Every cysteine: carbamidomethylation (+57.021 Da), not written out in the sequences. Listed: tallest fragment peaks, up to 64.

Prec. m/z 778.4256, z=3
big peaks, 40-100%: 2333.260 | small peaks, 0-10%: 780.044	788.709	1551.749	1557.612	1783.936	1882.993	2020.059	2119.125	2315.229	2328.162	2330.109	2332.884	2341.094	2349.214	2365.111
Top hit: TLVHVKRWFGFLEAQQAFR 60% or other 40%
Annotated peaks:
1783.936 y14
1882.993 y15
2020.059 y16
2119.125 y17
2333.260 p

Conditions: This one is from Mus musculus. The digesting enzyme was trypsin. The measurements were made on timsTOF Pro. Processing: isotope clusters collapsed and converted to charge 1; other peaks left as measured.